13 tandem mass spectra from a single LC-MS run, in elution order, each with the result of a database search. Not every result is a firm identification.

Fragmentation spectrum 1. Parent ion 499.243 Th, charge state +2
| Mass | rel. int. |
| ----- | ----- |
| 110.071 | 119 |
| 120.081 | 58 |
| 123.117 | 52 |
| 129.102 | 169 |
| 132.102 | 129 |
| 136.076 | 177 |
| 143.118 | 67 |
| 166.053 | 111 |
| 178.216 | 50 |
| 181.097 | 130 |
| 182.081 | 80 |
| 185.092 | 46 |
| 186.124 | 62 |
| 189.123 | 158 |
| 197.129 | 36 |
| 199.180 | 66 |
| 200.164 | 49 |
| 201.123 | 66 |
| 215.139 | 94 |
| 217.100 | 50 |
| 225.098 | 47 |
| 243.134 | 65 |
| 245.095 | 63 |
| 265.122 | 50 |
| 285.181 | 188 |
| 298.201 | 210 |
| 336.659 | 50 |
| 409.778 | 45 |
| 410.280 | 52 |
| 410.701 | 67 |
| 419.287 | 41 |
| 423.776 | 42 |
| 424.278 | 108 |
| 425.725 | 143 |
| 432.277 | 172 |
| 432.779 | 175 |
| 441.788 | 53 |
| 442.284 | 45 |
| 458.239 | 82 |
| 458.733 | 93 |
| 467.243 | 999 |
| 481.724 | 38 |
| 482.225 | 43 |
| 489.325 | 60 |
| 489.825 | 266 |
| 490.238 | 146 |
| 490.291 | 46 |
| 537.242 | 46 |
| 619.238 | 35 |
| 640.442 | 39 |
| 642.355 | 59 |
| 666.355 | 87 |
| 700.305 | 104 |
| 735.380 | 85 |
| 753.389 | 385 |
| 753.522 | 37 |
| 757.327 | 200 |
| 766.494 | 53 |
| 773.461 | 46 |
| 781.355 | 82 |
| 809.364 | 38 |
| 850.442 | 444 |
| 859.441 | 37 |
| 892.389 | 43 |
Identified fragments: y(1) at 132.102 | immonium Y at 136.076 | b(2)-64 at 181.097 | y(2) at 189.123 | a(2) at 217.100 | b(2) at 245.095 | y(8)^2 at 425.725 | prec-64^2 at 467.243 | prec-18^2 at 490.238 | y(6) at 666.355 | y(7)-18 at 735.380 | y(7) at 753.389 | b(7) at 809.364 | y(8) at 850.442
Peptide call: M(ox)PSSRAYGL
Certainty: 0.90
Close rivals: -

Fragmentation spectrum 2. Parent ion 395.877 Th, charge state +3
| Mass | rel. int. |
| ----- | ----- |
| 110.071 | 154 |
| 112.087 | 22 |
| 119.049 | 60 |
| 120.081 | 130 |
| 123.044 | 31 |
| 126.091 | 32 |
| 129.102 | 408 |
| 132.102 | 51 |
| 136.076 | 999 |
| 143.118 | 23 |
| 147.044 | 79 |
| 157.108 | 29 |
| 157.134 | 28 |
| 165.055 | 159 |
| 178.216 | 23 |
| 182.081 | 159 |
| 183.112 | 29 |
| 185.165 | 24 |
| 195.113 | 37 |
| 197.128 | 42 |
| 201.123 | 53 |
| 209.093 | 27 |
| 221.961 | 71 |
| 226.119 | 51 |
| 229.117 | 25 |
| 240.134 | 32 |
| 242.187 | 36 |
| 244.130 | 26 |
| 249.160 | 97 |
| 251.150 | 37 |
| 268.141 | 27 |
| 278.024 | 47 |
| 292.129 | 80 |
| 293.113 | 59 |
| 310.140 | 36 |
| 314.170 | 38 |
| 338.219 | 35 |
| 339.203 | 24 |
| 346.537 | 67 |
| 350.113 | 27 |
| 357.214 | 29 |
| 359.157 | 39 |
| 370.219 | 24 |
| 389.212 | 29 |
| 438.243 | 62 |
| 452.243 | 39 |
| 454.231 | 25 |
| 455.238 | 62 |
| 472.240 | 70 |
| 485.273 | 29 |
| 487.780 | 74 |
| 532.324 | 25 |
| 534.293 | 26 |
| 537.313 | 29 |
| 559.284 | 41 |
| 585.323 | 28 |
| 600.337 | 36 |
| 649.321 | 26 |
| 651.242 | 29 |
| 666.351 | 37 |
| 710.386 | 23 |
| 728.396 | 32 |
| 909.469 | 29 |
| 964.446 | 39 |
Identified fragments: immonium Y at 136.076 | y(1) at 182.081 | a(2) at 249.160 | y(2)-18 at 292.129 | y(2)-17 at 293.113 | y(2) at 310.140 | int. LDK at 357.214 | int. DKD at 359.157 | y(6)-17^2 at 389.212 | y(7)^2 at 455.238 | int. LDKD at 472.240 | int. DLKQ at 485.273 | y(4)-17 at 534.293 | y(5)-17 at 649.321 | y(5) at 666.351 | y(7) at 909.469
Peptide call: YLDKDLKQY
Certainty: 0.98
Close rivals: -

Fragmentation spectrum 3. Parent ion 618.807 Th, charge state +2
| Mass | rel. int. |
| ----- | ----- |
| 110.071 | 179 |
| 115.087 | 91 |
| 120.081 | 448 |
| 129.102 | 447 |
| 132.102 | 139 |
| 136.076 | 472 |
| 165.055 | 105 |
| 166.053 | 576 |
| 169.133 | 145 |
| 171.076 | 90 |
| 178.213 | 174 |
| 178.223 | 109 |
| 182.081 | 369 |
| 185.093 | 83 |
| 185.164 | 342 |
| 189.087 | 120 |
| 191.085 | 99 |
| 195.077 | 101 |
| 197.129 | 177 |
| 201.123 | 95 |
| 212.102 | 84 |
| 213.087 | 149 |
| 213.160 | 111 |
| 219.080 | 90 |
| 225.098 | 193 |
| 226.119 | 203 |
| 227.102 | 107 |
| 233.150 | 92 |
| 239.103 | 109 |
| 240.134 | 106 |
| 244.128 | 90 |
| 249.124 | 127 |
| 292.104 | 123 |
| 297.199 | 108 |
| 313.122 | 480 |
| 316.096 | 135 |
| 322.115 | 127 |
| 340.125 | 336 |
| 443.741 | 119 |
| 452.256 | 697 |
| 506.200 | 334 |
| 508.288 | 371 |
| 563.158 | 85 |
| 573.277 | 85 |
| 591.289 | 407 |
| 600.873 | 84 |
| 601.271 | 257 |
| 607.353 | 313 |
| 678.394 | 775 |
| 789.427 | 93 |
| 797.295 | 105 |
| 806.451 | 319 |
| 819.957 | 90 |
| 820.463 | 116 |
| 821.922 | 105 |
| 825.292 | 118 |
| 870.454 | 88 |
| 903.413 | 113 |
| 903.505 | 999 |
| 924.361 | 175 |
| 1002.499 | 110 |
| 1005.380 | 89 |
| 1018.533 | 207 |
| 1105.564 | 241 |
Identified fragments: immonium Y at 136.076 | a(2) at 191.085 | b(2) at 219.080 | y(2) at 239.103 | b(3)-18 at 316.096 | y(8)-17^2 at 443.741 | y(8)^2 at 452.256 | y(4) at 508.288 | y(5) at 607.353 | y(6) at 678.394 | y(7)-17 at 789.427 | y(7) at 806.451 | y(8) at 903.505 | y(9) at 1018.533 | y(10) at 1105.564
Peptide call: MSDPQAVLRYG
Certainty: 0.99
Close rivals: -

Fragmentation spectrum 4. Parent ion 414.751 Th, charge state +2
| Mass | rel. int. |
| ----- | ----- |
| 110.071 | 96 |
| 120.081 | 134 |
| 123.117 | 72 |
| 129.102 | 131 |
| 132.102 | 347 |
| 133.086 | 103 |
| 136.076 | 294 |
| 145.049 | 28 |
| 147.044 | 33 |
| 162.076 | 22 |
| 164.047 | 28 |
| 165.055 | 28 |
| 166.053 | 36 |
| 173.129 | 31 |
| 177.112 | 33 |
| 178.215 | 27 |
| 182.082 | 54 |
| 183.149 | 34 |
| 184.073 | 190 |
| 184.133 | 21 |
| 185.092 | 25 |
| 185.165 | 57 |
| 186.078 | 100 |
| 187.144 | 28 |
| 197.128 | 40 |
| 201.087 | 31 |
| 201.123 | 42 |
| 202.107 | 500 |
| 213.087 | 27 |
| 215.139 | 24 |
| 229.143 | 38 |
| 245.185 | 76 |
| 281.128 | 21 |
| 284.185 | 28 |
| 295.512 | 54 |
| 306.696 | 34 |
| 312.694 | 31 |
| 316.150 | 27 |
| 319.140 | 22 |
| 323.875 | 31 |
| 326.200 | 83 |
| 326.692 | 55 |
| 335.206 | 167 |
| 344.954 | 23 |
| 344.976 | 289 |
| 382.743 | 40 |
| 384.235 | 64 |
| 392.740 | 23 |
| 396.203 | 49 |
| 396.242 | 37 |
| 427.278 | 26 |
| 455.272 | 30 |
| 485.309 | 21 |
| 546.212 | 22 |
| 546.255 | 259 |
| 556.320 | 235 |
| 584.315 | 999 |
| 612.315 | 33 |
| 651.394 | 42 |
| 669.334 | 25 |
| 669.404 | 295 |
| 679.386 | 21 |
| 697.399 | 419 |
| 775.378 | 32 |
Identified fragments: y(1) at 132.102 | y(2) at 245.185 | b(4) at 384.235 | a(5) at 427.278 | b(5) at 455.272 | a(6) at 556.320 | b(6) at 584.315 | a(7) at 669.404 | b(7)-18 at 679.386 | b(7) at 697.399
Peptide call: GGLRAELL
Certainty: 0.70
Close rivals: VQRAELL [0.10]

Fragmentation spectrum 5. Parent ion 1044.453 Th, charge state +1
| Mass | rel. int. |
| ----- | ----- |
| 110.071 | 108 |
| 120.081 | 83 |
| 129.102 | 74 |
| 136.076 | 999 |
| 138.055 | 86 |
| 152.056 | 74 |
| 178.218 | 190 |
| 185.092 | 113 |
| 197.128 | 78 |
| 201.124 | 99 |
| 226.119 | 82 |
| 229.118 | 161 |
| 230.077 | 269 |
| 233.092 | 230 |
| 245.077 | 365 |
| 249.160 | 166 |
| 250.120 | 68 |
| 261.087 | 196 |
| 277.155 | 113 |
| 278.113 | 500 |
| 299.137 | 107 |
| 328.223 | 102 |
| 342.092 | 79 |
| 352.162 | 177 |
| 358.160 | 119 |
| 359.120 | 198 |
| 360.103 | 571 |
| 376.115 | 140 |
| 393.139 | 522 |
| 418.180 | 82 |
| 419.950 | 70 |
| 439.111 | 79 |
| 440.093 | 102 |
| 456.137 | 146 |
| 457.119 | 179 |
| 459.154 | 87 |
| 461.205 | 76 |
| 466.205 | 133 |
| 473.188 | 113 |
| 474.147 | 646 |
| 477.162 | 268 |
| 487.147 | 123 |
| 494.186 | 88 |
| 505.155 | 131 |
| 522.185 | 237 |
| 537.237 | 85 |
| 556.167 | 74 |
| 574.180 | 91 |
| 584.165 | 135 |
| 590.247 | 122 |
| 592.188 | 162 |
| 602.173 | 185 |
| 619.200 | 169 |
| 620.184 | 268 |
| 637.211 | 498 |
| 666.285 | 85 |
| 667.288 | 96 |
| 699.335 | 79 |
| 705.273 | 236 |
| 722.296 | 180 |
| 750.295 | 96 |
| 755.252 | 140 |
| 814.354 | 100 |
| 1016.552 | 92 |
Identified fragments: immonium Y at 136.076 | a(2) at 250.120 | y(2)-18 at 277.155 | b(2) at 278.113 | int. DED-18 at 342.092 | int. EDI at 358.160 | int. NDE at 359.120 | int. DED at 360.103 | b(3) at 393.139 | int. DEDI at 473.188 | int. NDED at 474.147 | a(4) at 494.186 | b(4)-17 at 505.155 | b(4) at 522.185 | b(5)-18 at 619.200 | b(5)-17 at 620.184 | b(5) at 637.211 | a(6) at 722.296 | b(6) at 750.295
Peptide call: YNDEDIYL
Certainty: 0.90
Close rivals: -

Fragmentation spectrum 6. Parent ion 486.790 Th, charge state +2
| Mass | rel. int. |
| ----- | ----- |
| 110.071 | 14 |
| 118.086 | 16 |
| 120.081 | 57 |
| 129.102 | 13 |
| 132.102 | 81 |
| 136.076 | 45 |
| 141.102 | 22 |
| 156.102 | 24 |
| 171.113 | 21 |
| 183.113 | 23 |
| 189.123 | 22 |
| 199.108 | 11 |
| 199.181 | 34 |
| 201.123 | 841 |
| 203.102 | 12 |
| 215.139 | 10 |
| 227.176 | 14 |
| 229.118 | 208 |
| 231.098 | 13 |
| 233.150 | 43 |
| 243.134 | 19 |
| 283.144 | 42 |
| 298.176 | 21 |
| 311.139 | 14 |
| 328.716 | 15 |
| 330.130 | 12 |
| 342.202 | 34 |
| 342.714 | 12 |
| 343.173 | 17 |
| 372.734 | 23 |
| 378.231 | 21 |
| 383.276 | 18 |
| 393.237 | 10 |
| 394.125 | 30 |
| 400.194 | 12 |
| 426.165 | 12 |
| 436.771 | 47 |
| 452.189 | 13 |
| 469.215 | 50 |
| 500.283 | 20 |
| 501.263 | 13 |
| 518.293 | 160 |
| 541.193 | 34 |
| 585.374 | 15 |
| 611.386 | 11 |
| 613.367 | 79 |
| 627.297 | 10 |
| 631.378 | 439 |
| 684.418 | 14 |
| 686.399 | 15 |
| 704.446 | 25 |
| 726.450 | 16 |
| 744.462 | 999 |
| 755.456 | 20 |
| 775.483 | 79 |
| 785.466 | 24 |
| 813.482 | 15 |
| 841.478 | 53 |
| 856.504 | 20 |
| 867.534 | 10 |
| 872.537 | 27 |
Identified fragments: y(1) at 132.102 | int. IL-28 at 199.181 | a(2) at 201.123 | int. TE-28 at 203.102 | int. IL at 227.176 | b(2) at 229.118 | int. TE at 231.098 | y(2)-18 at 243.134 | b(3) at 342.202 | y(6)^2 at 372.734 | int. LIR at 383.276 | y(4)-18 at 500.283 | y(4)-17 at 501.263 | y(4) at 518.293 | b(5) at 611.386 | y(5)-18 at 613.367 | y(5) at 631.378 | y(6)-18 at 726.450 | y(6) at 744.462 | a(7) at 813.482 | b(7) at 841.478
Peptide call: DILIRTEL
Certainty: 0.90
Close rivals: -
Likely interfering peptide: TPALRFVAV, charge 2, m/z 487.30; its peaks: y(1) at 118.086 | y(2) at 189.123 | b(2) at 199.108 | b(6) at 686.399 | y(6) at 704.446 | y(7) at 775.483 | b(7) at 785.466 | b(8) at 856.504 | y(8) at 872.537

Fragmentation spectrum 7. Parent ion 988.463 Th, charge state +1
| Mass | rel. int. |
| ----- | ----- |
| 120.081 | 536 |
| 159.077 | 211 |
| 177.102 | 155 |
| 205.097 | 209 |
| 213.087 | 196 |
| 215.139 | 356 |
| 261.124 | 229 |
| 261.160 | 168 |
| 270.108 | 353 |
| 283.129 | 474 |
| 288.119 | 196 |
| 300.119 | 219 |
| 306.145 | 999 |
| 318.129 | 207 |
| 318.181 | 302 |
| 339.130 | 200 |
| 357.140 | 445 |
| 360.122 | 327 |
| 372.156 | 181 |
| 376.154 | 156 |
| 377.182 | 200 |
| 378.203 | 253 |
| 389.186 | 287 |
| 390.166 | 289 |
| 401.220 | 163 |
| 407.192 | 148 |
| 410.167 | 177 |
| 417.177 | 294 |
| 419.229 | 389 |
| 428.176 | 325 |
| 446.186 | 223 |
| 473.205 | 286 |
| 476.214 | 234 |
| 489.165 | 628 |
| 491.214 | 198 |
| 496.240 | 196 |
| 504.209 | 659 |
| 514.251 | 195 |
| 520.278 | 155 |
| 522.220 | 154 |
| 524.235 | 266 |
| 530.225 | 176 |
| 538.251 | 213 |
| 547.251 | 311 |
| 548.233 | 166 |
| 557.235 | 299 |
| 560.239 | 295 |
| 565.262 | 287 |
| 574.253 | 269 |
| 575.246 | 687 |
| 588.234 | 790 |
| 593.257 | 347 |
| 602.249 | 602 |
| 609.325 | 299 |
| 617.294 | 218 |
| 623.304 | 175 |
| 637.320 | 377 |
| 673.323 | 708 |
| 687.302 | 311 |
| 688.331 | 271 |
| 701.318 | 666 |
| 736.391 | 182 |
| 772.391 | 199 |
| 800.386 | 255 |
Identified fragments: immonium F at 120.081 | b(2) at 159.077 | y(2) at 283.129 | b(3) at 288.119 | y(3)-18 at 378.203 | b(5)-18 at 428.176 | b(5) at 446.186 | a(6) at 565.262 | b(6)-18 at 575.246 | b(6) at 593.257 | b(7)-18 at 688.331
Peptide call: ASETGFLTY
Certainty: 0.90
Close rivals: -

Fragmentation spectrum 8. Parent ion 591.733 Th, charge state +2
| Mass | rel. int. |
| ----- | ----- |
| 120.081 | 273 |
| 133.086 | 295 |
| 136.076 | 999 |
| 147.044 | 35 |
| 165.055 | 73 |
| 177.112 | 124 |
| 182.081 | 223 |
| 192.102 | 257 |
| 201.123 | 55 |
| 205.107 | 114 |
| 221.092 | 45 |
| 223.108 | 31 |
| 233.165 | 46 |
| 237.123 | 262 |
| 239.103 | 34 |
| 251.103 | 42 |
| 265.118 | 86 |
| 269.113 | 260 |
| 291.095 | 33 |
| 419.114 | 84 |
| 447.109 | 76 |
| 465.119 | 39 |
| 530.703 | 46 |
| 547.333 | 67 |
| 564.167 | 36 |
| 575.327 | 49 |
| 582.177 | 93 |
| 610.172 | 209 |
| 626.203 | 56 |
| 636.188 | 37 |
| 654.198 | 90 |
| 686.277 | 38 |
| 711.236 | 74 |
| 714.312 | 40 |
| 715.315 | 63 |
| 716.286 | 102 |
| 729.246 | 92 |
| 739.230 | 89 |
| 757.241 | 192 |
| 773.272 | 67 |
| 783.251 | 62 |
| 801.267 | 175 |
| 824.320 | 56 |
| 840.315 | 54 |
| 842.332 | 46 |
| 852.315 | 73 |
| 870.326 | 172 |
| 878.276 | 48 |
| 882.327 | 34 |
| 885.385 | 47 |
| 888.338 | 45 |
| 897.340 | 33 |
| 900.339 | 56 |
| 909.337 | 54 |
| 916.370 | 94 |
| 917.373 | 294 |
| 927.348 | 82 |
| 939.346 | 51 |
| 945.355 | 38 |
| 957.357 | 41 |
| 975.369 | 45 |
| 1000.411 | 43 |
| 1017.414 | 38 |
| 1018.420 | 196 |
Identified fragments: none made
Peptide call: not identified

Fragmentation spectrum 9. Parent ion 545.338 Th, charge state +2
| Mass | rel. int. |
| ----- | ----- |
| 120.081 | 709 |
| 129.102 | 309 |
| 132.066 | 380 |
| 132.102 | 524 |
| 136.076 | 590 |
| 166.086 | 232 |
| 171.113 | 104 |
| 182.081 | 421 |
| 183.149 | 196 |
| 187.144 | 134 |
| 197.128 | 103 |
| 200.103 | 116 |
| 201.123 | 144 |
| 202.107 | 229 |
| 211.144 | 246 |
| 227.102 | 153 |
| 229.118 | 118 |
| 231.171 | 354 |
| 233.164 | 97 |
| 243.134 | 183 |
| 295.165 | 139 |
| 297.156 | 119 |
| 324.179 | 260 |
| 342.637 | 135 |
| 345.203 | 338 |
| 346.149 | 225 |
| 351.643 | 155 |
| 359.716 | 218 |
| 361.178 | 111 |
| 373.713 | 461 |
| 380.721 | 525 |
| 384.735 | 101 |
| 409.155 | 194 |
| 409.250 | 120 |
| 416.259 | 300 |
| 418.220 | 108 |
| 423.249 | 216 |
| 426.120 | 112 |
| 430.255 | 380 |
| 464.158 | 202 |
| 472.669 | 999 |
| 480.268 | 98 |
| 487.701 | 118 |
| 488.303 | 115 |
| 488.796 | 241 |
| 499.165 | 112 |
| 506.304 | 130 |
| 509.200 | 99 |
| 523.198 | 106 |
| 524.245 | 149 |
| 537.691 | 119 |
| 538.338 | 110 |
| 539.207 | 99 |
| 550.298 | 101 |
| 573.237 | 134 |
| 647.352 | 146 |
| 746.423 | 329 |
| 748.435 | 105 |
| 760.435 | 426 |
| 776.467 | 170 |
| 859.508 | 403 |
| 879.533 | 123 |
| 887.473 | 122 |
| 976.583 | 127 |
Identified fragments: y(1) at 132.102 | a(2) at 183.149 | b(2) at 211.144 | y(2) at 231.171 | b(6)^2 at 345.203 | b(7)^2 at 380.721 | b(8)^2 at 430.255 | y(9)^2 at 488.796 | y(5) at 538.338 | int. PELVHA at 647.352 | b(7) at 760.435 | b(8) at 859.508 | y(8) at 879.533 | y(9) at 976.583
Peptide call: LPELVHAVVL
Certainty: 0.95
Close rivals: -

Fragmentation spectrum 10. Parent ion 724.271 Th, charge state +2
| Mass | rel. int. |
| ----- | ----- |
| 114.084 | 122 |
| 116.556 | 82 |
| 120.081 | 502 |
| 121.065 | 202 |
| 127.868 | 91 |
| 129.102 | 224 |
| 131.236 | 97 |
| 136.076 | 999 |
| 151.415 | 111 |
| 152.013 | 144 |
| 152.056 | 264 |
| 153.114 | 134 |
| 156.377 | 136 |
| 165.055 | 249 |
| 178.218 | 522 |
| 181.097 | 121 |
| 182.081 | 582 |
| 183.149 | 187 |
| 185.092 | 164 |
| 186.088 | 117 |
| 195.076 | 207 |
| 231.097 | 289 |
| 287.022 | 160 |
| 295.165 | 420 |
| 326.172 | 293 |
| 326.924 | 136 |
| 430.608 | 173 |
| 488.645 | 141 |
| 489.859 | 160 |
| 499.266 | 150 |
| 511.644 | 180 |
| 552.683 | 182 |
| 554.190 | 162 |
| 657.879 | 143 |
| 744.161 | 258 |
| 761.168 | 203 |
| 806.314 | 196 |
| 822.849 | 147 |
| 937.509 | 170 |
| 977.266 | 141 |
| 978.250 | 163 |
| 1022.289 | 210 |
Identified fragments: none made
Peptide call: none found

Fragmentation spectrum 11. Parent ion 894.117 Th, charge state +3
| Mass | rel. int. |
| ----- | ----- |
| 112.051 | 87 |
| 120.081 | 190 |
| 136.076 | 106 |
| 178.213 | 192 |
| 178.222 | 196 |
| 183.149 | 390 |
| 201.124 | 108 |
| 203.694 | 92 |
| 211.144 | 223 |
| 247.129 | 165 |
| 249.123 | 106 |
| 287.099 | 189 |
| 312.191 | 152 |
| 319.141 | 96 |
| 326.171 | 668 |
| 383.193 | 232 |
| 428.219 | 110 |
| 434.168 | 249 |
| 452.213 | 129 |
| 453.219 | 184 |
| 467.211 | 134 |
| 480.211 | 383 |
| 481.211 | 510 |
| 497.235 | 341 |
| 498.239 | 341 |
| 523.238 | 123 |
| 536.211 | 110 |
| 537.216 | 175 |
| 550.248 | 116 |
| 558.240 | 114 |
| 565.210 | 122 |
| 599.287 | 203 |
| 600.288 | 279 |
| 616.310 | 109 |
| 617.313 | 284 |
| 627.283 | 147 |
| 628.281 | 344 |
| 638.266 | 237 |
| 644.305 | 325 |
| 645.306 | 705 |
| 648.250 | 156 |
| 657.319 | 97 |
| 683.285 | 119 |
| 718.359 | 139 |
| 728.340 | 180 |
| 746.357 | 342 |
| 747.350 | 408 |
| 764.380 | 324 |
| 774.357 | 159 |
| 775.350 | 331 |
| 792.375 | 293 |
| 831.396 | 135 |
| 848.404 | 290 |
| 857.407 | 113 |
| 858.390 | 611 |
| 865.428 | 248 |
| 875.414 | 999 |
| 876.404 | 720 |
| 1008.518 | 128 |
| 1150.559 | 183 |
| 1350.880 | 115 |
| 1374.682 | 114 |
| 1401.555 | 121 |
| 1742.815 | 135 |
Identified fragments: none made
Peptide call: not identified

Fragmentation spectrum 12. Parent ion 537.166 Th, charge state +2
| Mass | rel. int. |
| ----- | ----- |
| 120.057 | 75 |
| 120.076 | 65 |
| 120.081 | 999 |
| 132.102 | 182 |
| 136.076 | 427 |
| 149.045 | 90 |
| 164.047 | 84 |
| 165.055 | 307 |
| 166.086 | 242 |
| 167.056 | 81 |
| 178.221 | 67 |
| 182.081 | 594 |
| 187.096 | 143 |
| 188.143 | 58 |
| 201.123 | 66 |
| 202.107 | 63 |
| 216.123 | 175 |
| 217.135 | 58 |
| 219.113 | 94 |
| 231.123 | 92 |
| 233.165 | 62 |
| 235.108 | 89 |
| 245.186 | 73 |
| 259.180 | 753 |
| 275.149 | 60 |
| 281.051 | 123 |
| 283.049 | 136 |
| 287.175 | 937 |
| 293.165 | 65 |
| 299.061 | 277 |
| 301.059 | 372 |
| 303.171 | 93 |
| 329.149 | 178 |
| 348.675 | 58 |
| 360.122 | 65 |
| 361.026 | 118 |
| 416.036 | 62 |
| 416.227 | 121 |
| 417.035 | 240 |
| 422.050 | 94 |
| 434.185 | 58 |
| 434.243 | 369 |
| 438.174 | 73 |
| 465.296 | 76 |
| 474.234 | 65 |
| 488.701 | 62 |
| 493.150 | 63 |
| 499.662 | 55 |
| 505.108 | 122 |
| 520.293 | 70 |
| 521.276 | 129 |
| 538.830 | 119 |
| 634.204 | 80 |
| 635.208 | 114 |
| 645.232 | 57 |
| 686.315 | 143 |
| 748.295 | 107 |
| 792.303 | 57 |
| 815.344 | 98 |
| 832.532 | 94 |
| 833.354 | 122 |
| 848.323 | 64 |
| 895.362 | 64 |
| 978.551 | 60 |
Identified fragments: none made
Peptide call: unidentified

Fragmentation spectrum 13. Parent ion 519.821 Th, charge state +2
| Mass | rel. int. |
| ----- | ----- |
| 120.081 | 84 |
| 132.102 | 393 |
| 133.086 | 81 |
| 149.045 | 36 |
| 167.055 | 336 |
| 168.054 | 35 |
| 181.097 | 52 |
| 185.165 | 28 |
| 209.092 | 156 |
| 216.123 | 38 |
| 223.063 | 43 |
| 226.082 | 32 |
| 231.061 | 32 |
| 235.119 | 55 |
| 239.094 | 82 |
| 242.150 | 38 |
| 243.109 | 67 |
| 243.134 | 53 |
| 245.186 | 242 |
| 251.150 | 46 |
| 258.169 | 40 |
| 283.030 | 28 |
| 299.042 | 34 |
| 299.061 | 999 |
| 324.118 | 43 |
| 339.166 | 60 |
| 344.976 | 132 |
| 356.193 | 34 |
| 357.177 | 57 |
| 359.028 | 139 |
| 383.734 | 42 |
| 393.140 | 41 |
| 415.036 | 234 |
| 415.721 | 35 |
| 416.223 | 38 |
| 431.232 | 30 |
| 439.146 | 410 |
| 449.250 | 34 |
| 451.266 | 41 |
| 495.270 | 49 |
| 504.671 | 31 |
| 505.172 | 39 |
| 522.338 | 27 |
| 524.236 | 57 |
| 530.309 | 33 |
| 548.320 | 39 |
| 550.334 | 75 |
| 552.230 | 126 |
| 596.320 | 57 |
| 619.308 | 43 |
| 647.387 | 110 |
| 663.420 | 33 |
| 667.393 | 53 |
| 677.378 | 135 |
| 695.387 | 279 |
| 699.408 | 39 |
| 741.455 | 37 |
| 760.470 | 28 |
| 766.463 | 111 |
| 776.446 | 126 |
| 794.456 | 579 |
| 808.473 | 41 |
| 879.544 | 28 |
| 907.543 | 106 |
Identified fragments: immonium F at 120.081 | y(1) at 132.102 | y(2) at 245.186 | int. PHLT at 449.250 | int. HLTV at 451.266 | b(4) at 495.270 | int. PHLTV at 548.320 | b(5) at 596.320 | int. PHLTVV at 647.387 | a(6) at 667.393 | b(6)-18 at 677.378 | b(6) at 695.387 | a(7) at 766.463 | b(7)-18 at 776.446 | b(7) at 794.456 | a(8) at 879.544 | b(8) at 907.543
Peptide call: FPHLTVVLL
Certainty: 0.90
Close rivals: -

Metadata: The sample originates from Homo sapiens. The study maps HLA class I peptides presented by primary hepatocytes isolated from liver tissue of patients with HBV infection and/or hepatocellular carcinoma, to find HBV-derived and tumour-associated antigen peptides for immunotherapy. Hepatocytes from tumour-free and tumour tissues were isolated without perfusion, HLA-I complexes were immunoprecipitated, and the eluted peptides were identified by LC-MS/MS. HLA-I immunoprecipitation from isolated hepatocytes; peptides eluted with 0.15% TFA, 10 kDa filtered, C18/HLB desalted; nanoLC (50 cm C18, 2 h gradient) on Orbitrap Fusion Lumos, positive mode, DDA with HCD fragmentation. Recorded for this sample: extract: HLA-I bound peptides (immunoprecipitation). The spectra come from peptides that were not subjected to protease digestion. Fragment spectra were generated by HCD and measured on Orbitrap Fusion Lumos.